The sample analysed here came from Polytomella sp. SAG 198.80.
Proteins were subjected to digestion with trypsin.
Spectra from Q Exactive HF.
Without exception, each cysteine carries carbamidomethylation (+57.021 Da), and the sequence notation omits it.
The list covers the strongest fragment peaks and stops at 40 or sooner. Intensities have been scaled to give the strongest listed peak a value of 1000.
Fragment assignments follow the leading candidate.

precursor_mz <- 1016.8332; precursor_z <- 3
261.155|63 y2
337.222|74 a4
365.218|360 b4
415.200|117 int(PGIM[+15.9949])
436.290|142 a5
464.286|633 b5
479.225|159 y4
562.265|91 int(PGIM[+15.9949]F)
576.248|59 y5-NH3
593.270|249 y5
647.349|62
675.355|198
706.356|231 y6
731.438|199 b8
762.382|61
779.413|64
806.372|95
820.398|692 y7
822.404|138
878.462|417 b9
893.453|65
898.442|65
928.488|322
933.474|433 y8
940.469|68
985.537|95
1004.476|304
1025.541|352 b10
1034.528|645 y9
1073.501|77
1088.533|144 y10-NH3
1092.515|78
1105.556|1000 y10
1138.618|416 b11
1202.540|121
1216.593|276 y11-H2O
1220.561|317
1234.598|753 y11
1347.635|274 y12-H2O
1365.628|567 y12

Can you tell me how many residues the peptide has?
Its length is 29 residues.

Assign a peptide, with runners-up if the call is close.
VPPAVPGIM[+15.9949]FLSGGQSEMEATLNLNSMNK (secure)

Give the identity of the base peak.
At m/z 1105.556 the ion is y10, which denotes the last 10 residues (ATLNLNSMNK), charge 1+.

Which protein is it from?
Fructose-bisphosphate aldolase (PPAR00522_LOCUS4779, A0A7S0USX9, Polytomella parva), residues 120 to 148.

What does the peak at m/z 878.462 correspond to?
Identity of m/z 878.462: b9 - the first 9 residues (VPPAVPGIM), charge 1+.